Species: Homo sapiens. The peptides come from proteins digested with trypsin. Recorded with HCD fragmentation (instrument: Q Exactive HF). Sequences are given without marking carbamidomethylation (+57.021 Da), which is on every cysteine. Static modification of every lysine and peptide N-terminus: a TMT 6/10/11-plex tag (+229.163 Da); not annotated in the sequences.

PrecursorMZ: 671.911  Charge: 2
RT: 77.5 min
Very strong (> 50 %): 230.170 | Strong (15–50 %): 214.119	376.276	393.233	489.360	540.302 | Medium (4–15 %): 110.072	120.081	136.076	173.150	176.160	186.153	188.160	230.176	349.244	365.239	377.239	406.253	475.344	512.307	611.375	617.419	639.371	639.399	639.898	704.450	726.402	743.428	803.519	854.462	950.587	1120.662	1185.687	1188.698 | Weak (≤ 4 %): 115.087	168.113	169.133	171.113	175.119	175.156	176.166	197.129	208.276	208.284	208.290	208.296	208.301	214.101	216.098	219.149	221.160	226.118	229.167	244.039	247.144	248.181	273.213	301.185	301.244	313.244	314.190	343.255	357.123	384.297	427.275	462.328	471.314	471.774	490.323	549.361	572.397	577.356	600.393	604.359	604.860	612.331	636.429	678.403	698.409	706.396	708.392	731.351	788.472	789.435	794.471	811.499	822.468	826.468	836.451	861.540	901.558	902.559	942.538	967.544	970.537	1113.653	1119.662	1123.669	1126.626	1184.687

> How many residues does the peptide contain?
7 residues long.

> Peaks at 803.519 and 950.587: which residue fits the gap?
For a gap of 147.068, the match is phenylalanine (F), with residue mass 147.068.

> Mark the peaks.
{"376.276": "y1", "489.360": "y2", "617.419": "y3", "704.450": "y4", "803.519": "y5", "950.587": "y6", "393.233": "b1", "540.302": "b2", "639.371": "b3", "726.402": "b4", "854.462": "b5", "967.544": "b6", "600.393": "y3-NH3", "708.392": "b4-H2O", "836.451": "b5-H2O", "365.239": "a1", "512.307": "a2", "611.375": "a3", "698.409": "a4", "826.468": "a5", "120.081": "immonium F", "136.076": "immonium Y", "230.170": "intact tag"}

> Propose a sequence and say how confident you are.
{"YFVSQLK": 0.99}

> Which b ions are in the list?
b1, b2, b3, b4, b5 and b6.

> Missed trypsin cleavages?
There are none.

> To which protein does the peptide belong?
Large ribosomal subunit protein eL20 (RPL18A, Q02543), residues 46 to 52.

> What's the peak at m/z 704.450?
m/z 704.450 is due to y4, that is, the last 4 residues (SQLK), charge 1+.